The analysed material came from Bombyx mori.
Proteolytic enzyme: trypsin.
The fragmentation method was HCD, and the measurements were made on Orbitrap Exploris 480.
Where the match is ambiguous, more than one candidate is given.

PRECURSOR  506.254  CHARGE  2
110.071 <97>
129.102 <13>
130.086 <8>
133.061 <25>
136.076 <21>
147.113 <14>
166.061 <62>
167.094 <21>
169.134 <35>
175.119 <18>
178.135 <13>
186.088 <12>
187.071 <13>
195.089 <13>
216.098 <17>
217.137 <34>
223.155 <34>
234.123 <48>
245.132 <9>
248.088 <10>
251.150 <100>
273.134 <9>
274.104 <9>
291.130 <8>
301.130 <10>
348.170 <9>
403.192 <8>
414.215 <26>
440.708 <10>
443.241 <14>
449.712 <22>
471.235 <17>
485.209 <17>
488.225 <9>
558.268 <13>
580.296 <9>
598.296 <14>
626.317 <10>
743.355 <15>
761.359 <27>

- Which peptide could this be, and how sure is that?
  LHYIGHSQG
Chance of being right: 99%

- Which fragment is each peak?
  251.150	b2
110.071	imm(H)
223.155	a2
761.359	y7
414.215	b3
449.712	y8++
167.094	int. GH-CO
136.076	imm(Y)
471.235	int. HYIG
485.209	y5
216.098	int. SQ
598.296	y6
187.071	y2-NH3
195.089	int. GH
186.088	y2-H2O
301.130	int. HY
440.708	y8-H2O++
274.104	y3-NH3
273.134	int. HY-CO
291.130	y3

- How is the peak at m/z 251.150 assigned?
  Peak m/z 251.150 -> b2: the first 2 residues (LH), charge 1+.

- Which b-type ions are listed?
  b2 and b3.